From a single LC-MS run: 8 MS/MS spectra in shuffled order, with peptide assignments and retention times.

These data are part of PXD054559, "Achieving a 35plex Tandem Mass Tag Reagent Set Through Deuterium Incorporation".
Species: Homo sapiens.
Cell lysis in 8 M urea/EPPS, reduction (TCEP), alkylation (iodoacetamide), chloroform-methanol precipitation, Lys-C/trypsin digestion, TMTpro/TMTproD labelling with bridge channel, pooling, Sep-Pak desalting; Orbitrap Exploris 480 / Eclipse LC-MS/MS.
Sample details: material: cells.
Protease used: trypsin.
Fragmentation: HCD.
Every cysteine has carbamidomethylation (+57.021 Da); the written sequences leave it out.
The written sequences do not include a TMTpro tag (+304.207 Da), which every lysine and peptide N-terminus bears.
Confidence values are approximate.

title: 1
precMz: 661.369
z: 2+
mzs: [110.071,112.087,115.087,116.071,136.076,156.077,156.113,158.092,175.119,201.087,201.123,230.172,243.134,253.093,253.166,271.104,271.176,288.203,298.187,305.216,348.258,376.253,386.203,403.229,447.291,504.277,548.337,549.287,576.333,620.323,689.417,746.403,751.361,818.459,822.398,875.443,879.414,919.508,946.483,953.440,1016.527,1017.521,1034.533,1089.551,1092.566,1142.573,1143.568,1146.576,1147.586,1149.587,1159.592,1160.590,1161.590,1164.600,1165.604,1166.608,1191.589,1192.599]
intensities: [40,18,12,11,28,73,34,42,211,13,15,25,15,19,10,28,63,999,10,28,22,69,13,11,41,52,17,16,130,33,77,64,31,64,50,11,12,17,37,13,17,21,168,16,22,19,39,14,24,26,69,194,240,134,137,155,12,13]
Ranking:
* AAELETDIR (high)
Fragment ions: 175.119 [y_1+], 288.203 [y_2+], 403.229 [y_3+], 504.277 [y_4+], 746.403 [y_6+], 875.443 [y_7+], 946.483 [y_8+], 376.253 [b_1+], 447.291 [b_2+], 576.333 [b_3+], 689.417 [b_4+], 818.459 [b_5+], 919.508 [b_6+], 1034.533 [b_7+], 158.092 [y_1-NH3+], 271.176 [y_2-NH3+], 386.203 [y_3-NH3+], 1016.527 [b_7-H2O+], 348.258 [a_1+], 548.337 [a_3+], 201.087 [int AE], 243.134 [int EL], 112.087 [imm(R-NH3)], 305.216 [cleaved tag]
tR = 30.4 min

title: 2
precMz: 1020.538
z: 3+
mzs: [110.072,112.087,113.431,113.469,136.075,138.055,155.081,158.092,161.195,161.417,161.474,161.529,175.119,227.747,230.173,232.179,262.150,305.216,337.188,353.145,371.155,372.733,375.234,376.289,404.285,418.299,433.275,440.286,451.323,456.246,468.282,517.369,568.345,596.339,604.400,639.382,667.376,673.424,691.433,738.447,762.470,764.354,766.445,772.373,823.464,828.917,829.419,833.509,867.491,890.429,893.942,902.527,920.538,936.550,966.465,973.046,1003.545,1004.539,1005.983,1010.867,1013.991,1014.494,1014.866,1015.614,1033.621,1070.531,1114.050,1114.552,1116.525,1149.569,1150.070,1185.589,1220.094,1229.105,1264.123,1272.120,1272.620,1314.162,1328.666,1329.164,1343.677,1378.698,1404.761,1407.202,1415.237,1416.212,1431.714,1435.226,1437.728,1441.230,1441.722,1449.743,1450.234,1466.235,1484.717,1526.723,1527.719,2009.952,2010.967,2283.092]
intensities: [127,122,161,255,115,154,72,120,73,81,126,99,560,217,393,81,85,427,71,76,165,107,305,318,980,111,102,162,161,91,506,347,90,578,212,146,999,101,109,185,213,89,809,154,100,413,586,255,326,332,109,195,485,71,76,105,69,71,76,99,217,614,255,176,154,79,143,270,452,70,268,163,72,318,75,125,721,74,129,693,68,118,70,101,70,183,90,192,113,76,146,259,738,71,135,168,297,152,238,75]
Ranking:
* VLSSAASLPGSELPSSRPEGSQGGELSR (high)
Fragment ions: 175.119 [y_1+], 262.150 [y_2+], 375.234 [y_3+], 890.429 [y_9+], 1116.525 [y_11+], 1272.620 [y_12+], 772.373 [y_15++], 828.917 [y_16++], 1013.991 [y_20++], 1070.531 [y_21++], 1114.050 [y_22++], 1149.569 [y_23++], 1272.120 [y_26++], 1328.666 [y_27++], 404.285 [b_1+], 517.369 [b_2+], 604.400 [b_3+], 691.433 [b_4+], 762.470 [b_5+], 833.509 [b_6+], 920.538 [b_7+], 1033.621 [b_8+], 158.092 [y_1-NH3+], 1526.723 [y_15-NH3+], 2009.952 [y_20-NH3+], 1220.094 [y_25-NH3++], 673.424 [b_4-H2O+], 902.527 [b_7-H2O+], 1015.614 [b_8-H2O+], 376.289 [a_1+], 1014.866 [prec-NH3+++], 371.155 [int PGSE], 112.087 [imm(R-NH3)], 305.216 [cleaved tag], 829.419 [y_16++ M+1], 1114.552 [y_22++ M+1], 1527.719 [y_15-NH3+ M+1], 2010.967 [y_20-NH3+ M+1]
tR = 56.4 min

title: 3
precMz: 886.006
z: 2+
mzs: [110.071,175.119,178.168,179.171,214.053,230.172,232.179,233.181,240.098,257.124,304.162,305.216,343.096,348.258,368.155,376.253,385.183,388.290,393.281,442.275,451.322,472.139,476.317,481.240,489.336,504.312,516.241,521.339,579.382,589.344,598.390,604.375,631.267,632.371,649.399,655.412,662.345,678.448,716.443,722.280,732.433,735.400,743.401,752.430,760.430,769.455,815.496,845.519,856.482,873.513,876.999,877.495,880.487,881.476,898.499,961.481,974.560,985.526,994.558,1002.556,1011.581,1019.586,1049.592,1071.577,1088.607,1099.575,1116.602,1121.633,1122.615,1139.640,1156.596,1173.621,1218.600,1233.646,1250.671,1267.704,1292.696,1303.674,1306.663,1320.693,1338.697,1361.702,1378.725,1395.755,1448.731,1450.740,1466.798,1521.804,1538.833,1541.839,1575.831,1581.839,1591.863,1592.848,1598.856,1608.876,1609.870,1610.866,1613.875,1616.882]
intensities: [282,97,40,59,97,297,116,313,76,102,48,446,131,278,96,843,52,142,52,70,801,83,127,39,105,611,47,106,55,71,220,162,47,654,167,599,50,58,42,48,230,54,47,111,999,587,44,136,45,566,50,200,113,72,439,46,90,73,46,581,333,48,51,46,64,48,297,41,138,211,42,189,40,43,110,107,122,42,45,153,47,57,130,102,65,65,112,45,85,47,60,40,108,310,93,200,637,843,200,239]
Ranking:
* AQQQLENGFK (high)
Fragment ions: 451.322 [y_1+], 598.390 [y_2+], 655.412 [y_3+], 769.455 [y_4+], 898.499 [y_5+], 1011.581 [y_6+], 1139.640 [y_7+], 1267.704 [y_8+], 1395.755 [y_9+], 376.253 [b_1+], 504.312 [b_2+], 632.371 [b_3+], 760.430 [b_4+], 873.513 [b_5+], 1002.556 [b_6+], 1116.602 [b_7+], 1173.621 [b_8+], 1320.693 [b_9+], 752.430 [y_4-NH3+], 880.487 [y_5-H2O+], 881.476 [y_5-NH3+], 994.558 [y_6-NH3+], 1121.633 [y_7-H2O+], 1122.615 [y_7-NH3+], 1250.671 [y_8-NH3+], 1378.725 [y_9-NH3+], 743.401 [b_4-NH3+], 856.482 [b_5-NH3+], 985.526 [b_6-NH3+], 1099.575 [b_7-NH3+], 1156.596 [b_8-NH3+], 1303.674 [b_9-NH3+], 348.258 [a_1+], 476.317 [a_2+], 604.375 [a_3+], 732.433 [a_4+], 845.519 [a_5+], 974.560 [a_6+], 1088.607 [a_7+], 1292.696 [a_9+], 876.999 [prec-H2O++], 877.495 [prec-NH3++], 257.124 [int QQ], 385.183 [int QQQ], 305.216 [cleaved tag]
tR = 35.2 min

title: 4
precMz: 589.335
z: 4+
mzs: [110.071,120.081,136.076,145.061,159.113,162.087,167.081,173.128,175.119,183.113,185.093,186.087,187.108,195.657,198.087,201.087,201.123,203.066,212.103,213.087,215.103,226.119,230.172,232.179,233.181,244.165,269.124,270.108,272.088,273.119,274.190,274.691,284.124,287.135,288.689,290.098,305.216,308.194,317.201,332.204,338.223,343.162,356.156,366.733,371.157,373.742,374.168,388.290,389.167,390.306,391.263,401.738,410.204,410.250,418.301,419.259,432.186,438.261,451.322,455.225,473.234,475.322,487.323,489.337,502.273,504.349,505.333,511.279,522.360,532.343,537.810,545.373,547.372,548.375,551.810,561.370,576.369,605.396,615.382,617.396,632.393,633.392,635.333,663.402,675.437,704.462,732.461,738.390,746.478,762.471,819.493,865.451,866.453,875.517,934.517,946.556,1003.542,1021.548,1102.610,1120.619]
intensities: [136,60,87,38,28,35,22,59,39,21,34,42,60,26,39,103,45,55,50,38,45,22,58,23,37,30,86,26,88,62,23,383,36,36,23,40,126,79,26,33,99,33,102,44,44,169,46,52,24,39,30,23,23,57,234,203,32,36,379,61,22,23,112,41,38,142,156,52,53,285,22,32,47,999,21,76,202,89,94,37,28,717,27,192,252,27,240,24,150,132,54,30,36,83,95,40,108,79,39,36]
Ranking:
* LSQVSDSVSGQTVVDPK (high)
Fragment ions: 451.322 [y_1+], 548.375 [y_2+], 274.691 [y_2++], 663.402 [y_3+], 332.204 [y_3++], 762.471 [y_4+], 418.301 [b_1+], 505.333 [b_2+], 633.392 [b_3+], 732.461 [b_4+], 819.493 [b_5+], 934.517 [b_6+], 1021.548 [b_7+], 1120.619 [b_8+], 487.323 [b_2-H2O+], 615.382 [b_3-H2O+], 1003.542 [b_7-H2O+], 1102.610 [b_8-H2O+], 390.306 [a_1+], 605.396 [a_3+], 704.462 [a_4+], 145.061 [int SG], 159.113 [int VS-CO], 173.128 [int TV-CO], 183.113 [int TV-H2O], 185.093 [int DP-CO], 186.087 [int GQ], 187.108 [int VS], 201.123 [int TV], 203.066 [int SD], 213.087 [int DP], 215.103 [int VD], 269.124 [int GQT-H2O], 272.088 [int SDS-H2O], 273.119 [int SGQ], 287.135 [int GQT], 290.098 [int SDS], 374.168 [int SGQT], 389.167 [int VSDS], 305.216 [cleaved tag]
tR = 53.0 min

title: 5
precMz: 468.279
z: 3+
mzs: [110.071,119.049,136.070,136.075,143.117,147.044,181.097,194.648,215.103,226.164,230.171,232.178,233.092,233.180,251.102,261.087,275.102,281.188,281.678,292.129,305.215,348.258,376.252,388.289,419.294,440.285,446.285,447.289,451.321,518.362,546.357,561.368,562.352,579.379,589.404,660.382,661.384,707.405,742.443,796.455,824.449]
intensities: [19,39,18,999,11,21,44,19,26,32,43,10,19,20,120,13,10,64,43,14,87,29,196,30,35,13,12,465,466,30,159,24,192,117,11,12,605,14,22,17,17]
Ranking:
* AAVDYQK (high)
Fragment ions: 451.321 [y_1+], 226.164 [y_1++], 579.379 [y_2+], 742.443 [y_3+], 376.252 [b_1+], 447.289 [b_2+], 546.357 [b_3+], 661.384 [b_4+], 824.449 [b_5+], 561.368 [y_2-H2O+], 562.352 [y_2-NH3+], 281.678 [y_2-NH3++], 348.258 [a_1+], 419.294 [a_2+], 518.362 [a_3+], 796.455 [a_5+], 215.103 [int VD], 292.129 [int YQ], 136.075 [imm(Y)], 305.215 [cleaved tag]
tR = 21.8 min

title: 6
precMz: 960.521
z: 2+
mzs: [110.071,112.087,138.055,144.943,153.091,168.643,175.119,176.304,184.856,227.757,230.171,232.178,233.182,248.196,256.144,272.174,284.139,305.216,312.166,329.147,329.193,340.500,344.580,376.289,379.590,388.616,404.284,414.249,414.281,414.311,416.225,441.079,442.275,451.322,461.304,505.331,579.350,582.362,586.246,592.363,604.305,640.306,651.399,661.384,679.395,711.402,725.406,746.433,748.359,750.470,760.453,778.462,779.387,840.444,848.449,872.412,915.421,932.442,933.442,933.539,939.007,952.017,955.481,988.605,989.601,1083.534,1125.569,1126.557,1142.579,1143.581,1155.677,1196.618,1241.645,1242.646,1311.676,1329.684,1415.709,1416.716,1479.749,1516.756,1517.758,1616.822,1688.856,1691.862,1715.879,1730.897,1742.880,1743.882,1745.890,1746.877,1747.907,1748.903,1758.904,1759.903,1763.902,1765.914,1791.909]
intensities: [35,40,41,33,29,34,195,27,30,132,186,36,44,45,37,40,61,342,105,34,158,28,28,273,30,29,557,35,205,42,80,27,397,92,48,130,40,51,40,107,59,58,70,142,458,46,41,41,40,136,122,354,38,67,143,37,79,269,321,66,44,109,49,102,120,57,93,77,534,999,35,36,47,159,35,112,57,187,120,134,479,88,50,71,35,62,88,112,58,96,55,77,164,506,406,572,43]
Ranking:
* VTSSVPLPSGSTSSPGR (high)
Fragment ions: 175.119 [y_1+], 329.193 [y_3+], 416.225 [y_4+], 604.305 [y_6+], 748.359 [y_8+], 932.442 [y_10+], 1142.579 [y_12+], 1241.645 [y_13+], 1415.709 [y_15+], 1516.756 [y_16+], 404.284 [b_1+], 505.331 [b_2+], 592.363 [b_3+], 679.395 [b_4+], 778.462 [b_5+], 988.605 [b_7+], 312.166 [y_3-NH3+], 915.421 [y_10-NH3+], 661.384 [b_4-H2O+], 760.453 [b_5-H2O+], 376.289 [a_1+], 651.399 [a_4+], 750.470 [a_5+], 329.147 [int PSGS], 112.087 [imm(R-NH3)], 305.216 [cleaved tag], 989.601 [b_7+ M+1]
tR = 38.1 min

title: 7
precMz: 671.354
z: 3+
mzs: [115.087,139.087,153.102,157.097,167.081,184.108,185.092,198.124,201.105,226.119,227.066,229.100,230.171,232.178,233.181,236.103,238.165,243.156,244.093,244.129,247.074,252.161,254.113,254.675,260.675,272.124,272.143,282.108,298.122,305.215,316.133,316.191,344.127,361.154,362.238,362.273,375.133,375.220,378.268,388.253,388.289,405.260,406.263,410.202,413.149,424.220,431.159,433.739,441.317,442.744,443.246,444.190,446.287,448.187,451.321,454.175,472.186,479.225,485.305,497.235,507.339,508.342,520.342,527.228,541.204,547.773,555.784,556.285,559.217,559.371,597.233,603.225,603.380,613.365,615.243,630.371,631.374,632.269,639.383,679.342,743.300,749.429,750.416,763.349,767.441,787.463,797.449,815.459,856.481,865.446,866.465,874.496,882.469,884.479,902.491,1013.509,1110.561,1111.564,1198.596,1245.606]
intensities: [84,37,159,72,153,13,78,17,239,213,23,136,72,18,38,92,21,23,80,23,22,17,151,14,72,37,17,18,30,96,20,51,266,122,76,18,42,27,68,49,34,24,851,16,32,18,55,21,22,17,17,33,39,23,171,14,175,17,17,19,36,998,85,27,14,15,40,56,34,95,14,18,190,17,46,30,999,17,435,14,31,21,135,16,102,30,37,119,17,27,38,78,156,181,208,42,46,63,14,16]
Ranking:
* TPQPSSPMDQMGK (high)
Fragment ions: 451.321 [y_1+], 508.342 [y_2+], 254.675 [y_2++], 639.383 [y_3+], 767.441 [y_4+], 882.469 [y_5+], 1013.509 [y_6+], 1110.561 [y_7+], 555.784 [y_7++], 406.263 [b_1+], 631.374 [b_3+], 815.459 [b_5+], 902.491 [b_6+], 1245.606 [b_9+], 749.429 [y_4-H2O+], 750.416 [y_4-NH3+], 865.446 [y_5-NH3+], 485.305 [b_2-H2O+], 613.365 [b_3-H2O+], 797.449 [b_5-H2O+], 884.479 [b_6-H2O+], 378.268 [a_1+], 603.380 [a_3+], 787.463 [a_5+], 874.496 [a_6+], 157.097 [int PS-CO], 167.081 [int PS-H2O], 185.092 [int PS], 198.124 [int PQ-CO], 201.105 [int PM-CO], 226.119 [int PQ], 229.100 [int PM], 244.093 [int DQ], 247.074 [int MD], 254.113 [int PSS-H2O], 272.124 [int PSS], 298.122 [int SPM-H2O], 316.133 [int SPM], 344.127 [int PMD], 375.133 [int MDQ], 410.202 [int PQPS], 431.159 [int SPMD], 472.186 [int PMDQ], 497.235 [int PQPSS], 603.225 [int PMDQM], 615.243 [int PSSPMD], 305.215 [cleaved tag], 1111.564 [y_7+ M+1]
tR = 35.9 min

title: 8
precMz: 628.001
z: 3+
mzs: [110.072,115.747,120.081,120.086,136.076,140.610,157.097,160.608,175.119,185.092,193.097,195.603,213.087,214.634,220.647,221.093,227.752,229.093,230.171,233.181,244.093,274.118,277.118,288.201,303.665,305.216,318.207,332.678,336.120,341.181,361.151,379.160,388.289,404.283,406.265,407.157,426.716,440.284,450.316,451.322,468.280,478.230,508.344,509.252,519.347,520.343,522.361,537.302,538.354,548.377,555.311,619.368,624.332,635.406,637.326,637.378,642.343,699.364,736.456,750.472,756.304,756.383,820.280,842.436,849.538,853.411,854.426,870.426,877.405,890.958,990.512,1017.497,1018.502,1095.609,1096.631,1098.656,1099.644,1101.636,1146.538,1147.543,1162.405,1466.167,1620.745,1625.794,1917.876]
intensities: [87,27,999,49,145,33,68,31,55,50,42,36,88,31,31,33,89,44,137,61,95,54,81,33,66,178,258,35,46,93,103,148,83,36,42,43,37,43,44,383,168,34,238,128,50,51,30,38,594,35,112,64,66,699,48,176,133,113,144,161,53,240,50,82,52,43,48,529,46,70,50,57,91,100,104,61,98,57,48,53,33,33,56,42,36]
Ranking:
* YSSGGNFETPSK (high)
Fragment ions: 451.322 [y_1+], 538.354 [y_2+], 635.406 [y_3+], 318.207 [y_3++], 736.456 [y_4+], 468.280 [b_1+], 555.311 [b_2+], 642.343 [b_3+], 699.364 [b_4+], 756.383 [b_5+], 870.426 [b_6+], 1017.497 [b_7+], 1146.538 [b_8+], 520.343 [y_2-H2O+], 537.302 [b_2-H2O+], 624.332 [b_3-H2O+], 853.411 [b_6-NH3+], 440.284 [a_1+], 842.436 [a_6+], 157.097 [int PS-CO], 185.092 [int PS], 229.093 [int GGN], 277.118 [int FE], 120.081 [imm(F)], 136.076 [imm(Y)], 305.216 [cleaved tag], 1147.543 [b_8+ M+1]
tR = 29.8 min